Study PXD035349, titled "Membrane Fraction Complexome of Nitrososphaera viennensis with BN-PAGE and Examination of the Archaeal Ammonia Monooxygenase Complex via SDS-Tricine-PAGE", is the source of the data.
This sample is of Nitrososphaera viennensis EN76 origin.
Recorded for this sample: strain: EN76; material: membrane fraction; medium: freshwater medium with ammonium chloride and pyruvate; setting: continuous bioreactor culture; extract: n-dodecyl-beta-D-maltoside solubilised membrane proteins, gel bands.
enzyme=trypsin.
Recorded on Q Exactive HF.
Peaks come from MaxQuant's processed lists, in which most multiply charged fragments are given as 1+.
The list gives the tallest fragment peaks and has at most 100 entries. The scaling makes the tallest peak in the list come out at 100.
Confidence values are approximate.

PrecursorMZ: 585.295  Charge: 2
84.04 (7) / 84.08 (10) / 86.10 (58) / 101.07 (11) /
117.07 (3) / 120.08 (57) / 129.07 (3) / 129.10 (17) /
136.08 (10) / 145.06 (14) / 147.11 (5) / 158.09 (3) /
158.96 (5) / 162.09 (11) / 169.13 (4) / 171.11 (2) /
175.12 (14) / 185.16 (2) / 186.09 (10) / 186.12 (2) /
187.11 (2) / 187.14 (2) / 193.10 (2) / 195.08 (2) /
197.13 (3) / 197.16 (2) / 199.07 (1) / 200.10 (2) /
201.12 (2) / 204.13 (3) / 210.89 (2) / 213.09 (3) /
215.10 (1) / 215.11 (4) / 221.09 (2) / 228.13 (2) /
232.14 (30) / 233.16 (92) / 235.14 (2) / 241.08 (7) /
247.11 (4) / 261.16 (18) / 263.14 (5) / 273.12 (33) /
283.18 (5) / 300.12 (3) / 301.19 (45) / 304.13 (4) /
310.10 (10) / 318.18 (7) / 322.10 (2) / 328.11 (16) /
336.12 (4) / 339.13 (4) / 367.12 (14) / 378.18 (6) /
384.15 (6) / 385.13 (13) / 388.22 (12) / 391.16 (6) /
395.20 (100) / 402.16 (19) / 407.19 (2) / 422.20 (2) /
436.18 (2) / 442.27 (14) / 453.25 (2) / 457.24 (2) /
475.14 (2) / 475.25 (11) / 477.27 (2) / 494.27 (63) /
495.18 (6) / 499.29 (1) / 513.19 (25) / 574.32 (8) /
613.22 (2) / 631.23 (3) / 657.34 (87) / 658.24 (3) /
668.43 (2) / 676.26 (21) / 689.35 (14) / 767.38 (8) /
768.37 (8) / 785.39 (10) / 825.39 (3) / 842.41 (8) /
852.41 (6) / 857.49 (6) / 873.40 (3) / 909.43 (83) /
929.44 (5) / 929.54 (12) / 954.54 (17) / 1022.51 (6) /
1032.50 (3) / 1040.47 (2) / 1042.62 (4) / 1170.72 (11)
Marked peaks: 84.08 imm K-NH3, 86.10 imm L/I, 120.08 imm F, 129.10 y1-H2O, 136.08 imm Y, 147.11 y1, 186.12 y2-H2O, 187.11 y2-NH3, 204.13 y2, 233.16 a2, 261.16 b2, 283.18 y3-H2O, 301.19 y3, 318.18 b3, 336.12 int. GYD, 388.22 y4, 457.24 y5-H2O, 475.25 y5, 574.32 y6, 689.35 y7, 852.41 y8, 909.43 y9, 1022.51 y10
Best hit: FIGYDVSSPGK
Reliability: almost certain, 99%
Mods: none | Intensity explained: 39% | Backbone bonds with an ion: 10 of 10 | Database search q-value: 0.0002 | From protein: Uncharacterized protein family UPF0104 (NVIE_008300, A0A060HHK7) | Position in protein: 77-87 | Taxon: Nitrososphaera viennensis